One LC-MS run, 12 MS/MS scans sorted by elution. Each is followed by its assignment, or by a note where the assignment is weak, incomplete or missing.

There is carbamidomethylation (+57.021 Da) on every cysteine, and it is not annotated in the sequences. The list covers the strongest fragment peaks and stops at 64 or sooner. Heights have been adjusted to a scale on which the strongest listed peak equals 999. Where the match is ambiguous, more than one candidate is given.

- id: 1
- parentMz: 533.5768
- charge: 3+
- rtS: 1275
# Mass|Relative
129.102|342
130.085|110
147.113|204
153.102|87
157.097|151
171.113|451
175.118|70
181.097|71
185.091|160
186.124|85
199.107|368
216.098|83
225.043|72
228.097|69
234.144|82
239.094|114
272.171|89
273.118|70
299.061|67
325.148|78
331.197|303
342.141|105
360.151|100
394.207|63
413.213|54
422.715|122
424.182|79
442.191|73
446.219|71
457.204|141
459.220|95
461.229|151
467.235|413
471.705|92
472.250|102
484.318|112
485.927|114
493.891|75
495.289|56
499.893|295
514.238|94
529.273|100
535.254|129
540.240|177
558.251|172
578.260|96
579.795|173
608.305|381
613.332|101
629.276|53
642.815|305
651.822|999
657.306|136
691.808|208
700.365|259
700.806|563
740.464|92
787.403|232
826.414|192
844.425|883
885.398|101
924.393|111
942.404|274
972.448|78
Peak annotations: {"147.113": "y1", "234.144": "y2", "331.197": "y3", "942.404": "y9", "471.705": "y9^2", "578.260": "y11^2", "700.806": "y14^2", "499.893": "y15^3", "199.107": "b2", "558.251": "b6", "129.102": "y1-18", "130.085": "y1-17", "157.097": "y3-18^2", "787.403": "y8-98", "394.207": "y8-98^2", "844.425": "y9-98", "924.393": "y9-18", "422.715": "y9-98^2", "472.250": "y10-98^2", "529.273": "y11-98^2", "579.795": "y12-98^2", "608.305": "y13-98^2", "651.822": "y14-98^2", "691.808": "y14-18^2", "181.097": "b2-18", "325.148": "b4-18", "540.240": "b6-18", "171.113": "a2", "185.091": "int PS", "216.098": "int TN", "273.118": "int GTN", "360.151": "int SGTN", "457.204": "int PSGTN"}
Interpretation: TPSGTNVGSSGRS[+79.9663]PSK (prob. 0.90); TPSGTNVGSS[+79.9663]GRSPSK (prob. 0.05)
Calculated monoisotopic mass: 1597.7097 Da; Precursor error: -0.7 ppm; Protein match: Protein transport protein Sec61 subunit beta (SEC61B, P60468); Cleavage: one end was not made by the enzyme

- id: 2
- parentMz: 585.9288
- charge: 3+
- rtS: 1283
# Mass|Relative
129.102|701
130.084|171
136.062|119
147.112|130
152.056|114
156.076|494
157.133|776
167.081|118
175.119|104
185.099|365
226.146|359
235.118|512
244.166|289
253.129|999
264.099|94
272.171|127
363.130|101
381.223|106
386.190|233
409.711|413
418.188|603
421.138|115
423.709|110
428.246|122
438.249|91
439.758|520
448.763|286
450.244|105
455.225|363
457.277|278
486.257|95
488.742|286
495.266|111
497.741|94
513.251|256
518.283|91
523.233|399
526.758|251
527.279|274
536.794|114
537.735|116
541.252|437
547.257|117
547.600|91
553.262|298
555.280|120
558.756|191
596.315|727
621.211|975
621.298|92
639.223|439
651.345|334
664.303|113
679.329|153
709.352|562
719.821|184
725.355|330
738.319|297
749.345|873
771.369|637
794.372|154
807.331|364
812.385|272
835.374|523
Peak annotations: {"156.076": "y1", "253.129": "y2", "381.223": "y3", "495.266": "y4", "596.315": "y5", "725.355": "y6", "812.385": "y7", "455.225": "y8^2", "450.244": "b4", "235.118": "y2-18", "794.372": "y7-18", "423.709": "b8-98^2", "157.133": "a2", "553.262": "precursor-98^3"}
Interpretation: ALQHTES[+79.9663]PSETNKPH (prob. 0.75); ALQHT[+79.9663]ESPSETNKPH (prob. 0.20)
Protein match: E3 ubiquitin-protein ligase TRIP12 (TRIP12, Q14669)

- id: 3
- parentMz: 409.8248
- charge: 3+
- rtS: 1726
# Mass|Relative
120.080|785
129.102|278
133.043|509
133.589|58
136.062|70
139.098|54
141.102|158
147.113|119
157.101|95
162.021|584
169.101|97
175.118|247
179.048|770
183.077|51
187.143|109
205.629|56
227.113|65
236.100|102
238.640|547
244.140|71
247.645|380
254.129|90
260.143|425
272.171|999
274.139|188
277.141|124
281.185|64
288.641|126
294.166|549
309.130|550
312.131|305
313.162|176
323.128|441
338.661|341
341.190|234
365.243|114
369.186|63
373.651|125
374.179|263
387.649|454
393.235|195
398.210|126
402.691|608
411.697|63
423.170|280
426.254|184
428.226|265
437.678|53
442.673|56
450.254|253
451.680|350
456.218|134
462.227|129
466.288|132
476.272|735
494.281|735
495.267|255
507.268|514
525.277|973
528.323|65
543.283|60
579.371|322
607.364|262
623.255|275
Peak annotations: {"179.048": "y1", "244.140": "b2", "323.128": "b5^2", "387.649": "b6^2", "423.170": "b7^2", "451.680": "b8^2", "227.113": "b2-17", "313.162": "b3-98", "274.139": "b5-98^2", "338.661": "b6-98^2", "374.179": "b7-98^2", "402.691": "b8-98^2", "442.673": "b8-18^2", "120.080": "immonium F", "133.043": "immonium C(cam)"}
Interpretation: SRS[+79.9663]PHEAGFC (prob. 0.95)
Calculated monoisotopic mass: 1226.4540 Da; Precursor error: -1.1 ppm; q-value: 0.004; Protein match: RNA-binding protein 12 (RBM12, Q9NTZ6); Cleavage: one end was not made by the enzyme

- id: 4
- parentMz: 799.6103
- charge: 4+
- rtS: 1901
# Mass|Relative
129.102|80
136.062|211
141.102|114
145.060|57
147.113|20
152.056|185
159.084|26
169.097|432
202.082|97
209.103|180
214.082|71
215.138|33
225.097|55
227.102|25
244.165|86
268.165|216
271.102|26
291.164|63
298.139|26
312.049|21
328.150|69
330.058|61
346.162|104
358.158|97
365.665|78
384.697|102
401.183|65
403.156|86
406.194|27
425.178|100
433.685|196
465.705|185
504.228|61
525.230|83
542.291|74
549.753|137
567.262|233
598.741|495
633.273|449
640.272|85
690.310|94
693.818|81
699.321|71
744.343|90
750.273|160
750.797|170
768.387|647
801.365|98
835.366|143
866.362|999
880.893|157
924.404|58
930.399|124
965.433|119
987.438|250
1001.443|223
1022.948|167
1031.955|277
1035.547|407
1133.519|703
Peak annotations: {"147.113": "y1", "244.165": "y2", "640.272": "y6", "866.362": "y8", "433.685": "y8^2", "965.433": "y9", "1133.519": "y11", "567.262": "y11^2", "209.103": "b2", "346.162": "b3", "504.228": "b5", "633.273": "b6", "365.665": "b7^2", "801.365": "b8", "401.183": "b8^2", "930.399": "b9", "465.705": "b9^2", "1001.443": "b10", "693.818": "b14^2", "744.343": "b15^2", "880.893": "b18^2", "924.404": "b19^2", "1031.955": "b22^2", "129.102": "y1-18", "542.291": "y6-98", "768.387": "y8-98", "384.697": "y8-98^2", "425.178": "y8-17^2", "1035.547": "y11-98", "328.150": "b3-18", "987.438": "b21-18^2", "1022.948": "b22-18^2", "141.102": "int PA-28", "145.060": "int GS", "169.097": "int PA", "202.082": "int GSG", "225.097": "int HS", "227.102": "int EP", "268.165": "int PAV", "298.139": "int AEP"}
Interpretation: AHHSAEPAEAGKAETSEGSGSAPAVPEASAS[+79.9663]PK (prob. 0.80); AHHSAEPAEAGKAETSEGSGSAPAVPEAS[+79.9663]ASPK (prob. 0.20)
Protein match: Methyl-CpG-binding protein 2 (MECP2, P51608)

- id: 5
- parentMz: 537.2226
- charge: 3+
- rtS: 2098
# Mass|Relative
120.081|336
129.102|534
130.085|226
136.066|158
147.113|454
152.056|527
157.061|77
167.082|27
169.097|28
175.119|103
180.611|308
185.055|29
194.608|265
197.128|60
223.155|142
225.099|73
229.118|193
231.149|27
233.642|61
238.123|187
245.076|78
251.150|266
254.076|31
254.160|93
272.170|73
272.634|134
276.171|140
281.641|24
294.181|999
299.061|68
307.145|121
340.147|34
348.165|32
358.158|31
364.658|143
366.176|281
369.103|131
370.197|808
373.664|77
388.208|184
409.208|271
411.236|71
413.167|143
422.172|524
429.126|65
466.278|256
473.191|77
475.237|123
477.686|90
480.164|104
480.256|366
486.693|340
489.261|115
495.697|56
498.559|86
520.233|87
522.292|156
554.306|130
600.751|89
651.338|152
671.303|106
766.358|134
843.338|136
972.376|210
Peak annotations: {"147.113": "y1", "294.181": "y2", "409.208": "y3", "522.292": "y4", "651.338": "y5", "766.358": "y6", "251.150": "b2", "388.208": "b3", "194.608": "b3^2", "475.237": "b4", "238.123": "b4^2", "480.164": "b8^2", "129.102": "y1-18", "130.085": "y1-17", "276.171": "y2-18", "370.197": "b3-18", "229.118": "b4-18^2", "272.634": "b5-98^2", "373.664": "b7-98^2", "495.697": "b9-98^2", "223.155": "a2", "225.099": "int HS", "245.076": "int DE", "340.147": "int DEI-18", "358.158": "int DEI", "120.081": "immonium F"}
Interpretation: HIHSS[+79.9663]SDDEIDFK (prob. 0.45); HIHSSS[+79.9663]DDEIDFK (prob. 0.40); HIHS[+79.9663]SSDDEIDFK (prob. 0.15)
Protein match: Serine/threonine-protein phosphatase 6 regulatory subunit 3 (PPP6R3, Q5H9R7)

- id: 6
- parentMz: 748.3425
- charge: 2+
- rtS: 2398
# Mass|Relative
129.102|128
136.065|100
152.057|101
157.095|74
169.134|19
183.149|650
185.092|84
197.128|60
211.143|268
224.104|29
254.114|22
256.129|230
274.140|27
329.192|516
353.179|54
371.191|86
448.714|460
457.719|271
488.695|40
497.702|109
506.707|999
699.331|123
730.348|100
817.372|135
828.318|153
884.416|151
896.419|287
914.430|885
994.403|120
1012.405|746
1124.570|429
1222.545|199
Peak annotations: {"329.192": "y3", "828.318": "y8", "1012.405": "y10", "506.707": "y10^2", "1222.545": "y12", "274.140": "b3", "371.191": "b4", "730.348": "y8-98", "817.372": "y9-98", "914.430": "y10-98", "994.403": "y10-18", "457.719": "y10-98^2", "497.702": "y10-18^2", "1124.570": "y12-98", "256.129": "b3-18", "353.179": "b4-18", "157.095": "int PS-28", "169.134": "int VP-28", "183.149": "int PL-28", "185.092": "int PS", "197.128": "int VP", "211.143": "int PL"}
Interpretation: SSVPLPSGSTSS[+79.9663]PGR (prob. 0.65); SSVPLPSGSTS[+79.9663]SPGR (prob. 0.10); SSVPLPSGS[+79.9663]TSSPGR (prob. 0.05); SSVPLPSGST[+79.9663]SSPGR (prob. 0.05)
Protein match: Sorting nexin-17 (SNX17, Q15036)

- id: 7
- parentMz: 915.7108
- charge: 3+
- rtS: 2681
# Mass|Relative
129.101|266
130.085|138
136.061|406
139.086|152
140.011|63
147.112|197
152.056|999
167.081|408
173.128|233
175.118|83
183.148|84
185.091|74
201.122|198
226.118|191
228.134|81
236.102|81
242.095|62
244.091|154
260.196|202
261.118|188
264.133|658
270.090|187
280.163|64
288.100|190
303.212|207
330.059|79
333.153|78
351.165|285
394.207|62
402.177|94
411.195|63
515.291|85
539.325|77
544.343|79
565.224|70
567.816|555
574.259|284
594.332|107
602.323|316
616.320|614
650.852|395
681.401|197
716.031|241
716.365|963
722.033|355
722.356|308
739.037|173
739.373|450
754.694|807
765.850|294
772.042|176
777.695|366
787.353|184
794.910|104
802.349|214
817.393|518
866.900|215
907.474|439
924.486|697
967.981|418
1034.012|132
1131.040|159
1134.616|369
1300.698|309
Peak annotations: {"147.112": "y1", "260.196": "y2", "544.343": "y5", "681.401": "y6", "924.486": "y8", "1134.616": "y10", "567.816": "y10^2", "787.353": "y20^3", "129.101": "y1-18", "130.085": "y1-17", "602.323": "y11-98^2", "1300.698": "y12-98", "650.852": "y12-98^2", "794.910": "y14-98^2", "288.100": "b3-98"}
Interpretation: MSS[+79.9663]PPSS[+79.9663]PQKCPS[+79.9663]PINEHNGLIK (prob. 0.45); MS[+79.9663]SPPSS[+79.9663]PQKCPS[+79.9663]PINEHNGLIK (prob. 0.15); MSS[+79.9663]PPS[+79.9663]SPQKCPS[+79.9663]PINEHNGLIK (prob. 0.10); MSSPPS[+79.9663]S[+79.9663]PQKCPS[+79.9663]PINEHNGLIK (prob. 0.10)
Protein match: Fibronectin type-III domain-containing protein 3A (FNDC3A, Q9Y2H6)

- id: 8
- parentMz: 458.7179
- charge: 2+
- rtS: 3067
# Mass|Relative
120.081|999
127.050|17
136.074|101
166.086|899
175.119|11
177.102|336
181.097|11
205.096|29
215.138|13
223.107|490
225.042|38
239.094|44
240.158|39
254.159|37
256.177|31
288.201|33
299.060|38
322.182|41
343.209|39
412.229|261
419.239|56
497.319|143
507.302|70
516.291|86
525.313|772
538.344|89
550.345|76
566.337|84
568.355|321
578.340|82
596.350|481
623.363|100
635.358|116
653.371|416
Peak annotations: {"166.086": "y1", "223.107": "y2", "256.177": "b2", "343.209": "b3", "205.096": "y2-18", "412.229": "b4-98", "525.313": "b5-98", "596.350": "b6-98", "653.371": "b7-98", "120.081": "immonium F"}
Interpretation: RVSS[+79.9663]LAGF (prob. 0.98)
Calculated monoisotopic mass: 915.4215 Da; Precursor error: -0.3 ppm; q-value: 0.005; Protein match: Transient receptor potential cation channel subfamily M member 7 (TRPM7, Q96QT4); Cleavage: one end was not made by the enzyme

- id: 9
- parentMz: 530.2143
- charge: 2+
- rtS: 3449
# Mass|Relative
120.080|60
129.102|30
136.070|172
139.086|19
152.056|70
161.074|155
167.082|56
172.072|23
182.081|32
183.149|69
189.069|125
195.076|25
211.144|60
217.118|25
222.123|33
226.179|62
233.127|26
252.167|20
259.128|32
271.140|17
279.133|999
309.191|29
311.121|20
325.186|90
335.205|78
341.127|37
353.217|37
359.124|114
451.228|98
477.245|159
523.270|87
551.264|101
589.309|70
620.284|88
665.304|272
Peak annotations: {"182.081": "y1", "279.133": "y2", "189.069": "b2", "161.074": "a2", "325.186": "int PIN"}
Interpretation: GMTS[+79.9663]PINPY (prob. 0.25)

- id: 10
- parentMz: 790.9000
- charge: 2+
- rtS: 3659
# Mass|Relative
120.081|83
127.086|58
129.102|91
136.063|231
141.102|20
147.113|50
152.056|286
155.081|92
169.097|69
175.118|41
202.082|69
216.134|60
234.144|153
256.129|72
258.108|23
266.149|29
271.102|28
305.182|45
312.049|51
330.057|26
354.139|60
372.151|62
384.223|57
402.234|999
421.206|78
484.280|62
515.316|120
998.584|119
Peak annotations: {"147.113": "y1", "234.144": "y2", "305.182": "y3", "402.234": "y4", "515.316": "y5", "998.584": "y9", "202.082": "b2", "129.102": "y1-18", "216.134": "y2-18", "384.223": "y4-18", "271.102": "b3-98", "372.151": "b4-98", "141.102": "int PA-28", "169.097": "int PA", "256.129": "int PAS", "258.108": "int QE"}
Interpretation: SNS[+79.9663]TIQEILIPASK (prob. 0.70); SNST[+79.9663]IQEILIPASK (prob. 0.25)
Protein match: Far upstream element-binding protein 3 (FUBP3, Q96I24)

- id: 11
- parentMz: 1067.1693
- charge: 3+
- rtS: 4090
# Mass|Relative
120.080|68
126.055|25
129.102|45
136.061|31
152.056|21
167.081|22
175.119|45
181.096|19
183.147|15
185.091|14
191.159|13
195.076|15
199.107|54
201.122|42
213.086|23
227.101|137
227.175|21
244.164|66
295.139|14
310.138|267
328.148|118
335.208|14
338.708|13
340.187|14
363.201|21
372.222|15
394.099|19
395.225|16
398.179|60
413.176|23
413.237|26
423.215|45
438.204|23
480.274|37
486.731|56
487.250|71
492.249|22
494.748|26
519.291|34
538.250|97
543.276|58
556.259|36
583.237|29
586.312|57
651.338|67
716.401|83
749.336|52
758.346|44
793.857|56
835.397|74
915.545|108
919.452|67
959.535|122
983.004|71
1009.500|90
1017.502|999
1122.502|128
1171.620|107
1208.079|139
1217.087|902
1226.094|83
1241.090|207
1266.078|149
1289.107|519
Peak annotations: {"175.119": "y1", "716.401": "y6", "959.535": "y8", "480.274": "y8^2", "1171.620": "y10", "586.312": "y10^2", "1266.078": "y23^2", "556.259": "b5", "919.452": "y18-98^2", "1217.087": "y23-98^2", "538.250": "b5-18", "651.338": "b6-18", "201.122": "a2", "310.138": "int PET-18", "328.148": "int PET", "340.187": "int LPE", "394.099": "int T[+79.9663]PD", "398.179": "int PWN", "120.080": "immonium F"}
Interpretation: DLPETIPWNPTPSMGGPGT[+79.9663]PDSRPPFLSR (prob. 0.60); DLPETIPWNPTPS[+79.9663]MGGPGTPDSRPPFLSR (prob. 0.30)
Protein match: Serine/threonine-protein kinase N1 (PKN1, Q16512)

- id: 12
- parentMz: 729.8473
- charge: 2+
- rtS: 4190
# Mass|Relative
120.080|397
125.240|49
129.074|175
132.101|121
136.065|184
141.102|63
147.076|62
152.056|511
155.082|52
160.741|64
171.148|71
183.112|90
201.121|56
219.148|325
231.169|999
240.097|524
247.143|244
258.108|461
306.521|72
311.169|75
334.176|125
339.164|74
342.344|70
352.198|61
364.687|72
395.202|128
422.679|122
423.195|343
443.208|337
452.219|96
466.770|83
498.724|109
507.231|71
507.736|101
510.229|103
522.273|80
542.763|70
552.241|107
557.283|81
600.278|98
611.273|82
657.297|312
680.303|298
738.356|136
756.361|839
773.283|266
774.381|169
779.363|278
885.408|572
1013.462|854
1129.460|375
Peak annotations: {"132.101": "y1", "231.169": "y2", "247.143": "b2", "334.176": "b3", "773.283": "b7", "1129.460": "b10", "774.381": "b8-98", "219.148": "a2", "120.080": "immonium F"}
Interpretation: VFSSS[+79.9663]QGVEQVVL (prob. 0.60); VFSS[+79.9663]SQGVEQVVL (prob. 0.40)
Protein match: U6 snRNA-associated Sm-like protein LSm8 (LSM8, O95777)

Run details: The origin of the sample is Homo sapiens. Proteomic and phosphoproteomic profiling of a panel of AML, esophageal and hepatocellular carcinoma cell lines, each grown in three independent cultures, to train a machine learning model that ranks anti-cancer drugs by efficacy. Runs are basal profiles without drug treatment. Urea lysis, trypsin digestion, Oasis HLB desalting, TiO2 phosphopeptide enrichment; LC-MS/MS on Dionex UltiMate 3000 with Q Exactive Plus, 60 min gradient, data-dependent HCD acquisition. Recorded for this sample: material: cancer cell line. Proteolysis: trypsin. Measured on Q Exactive Plus.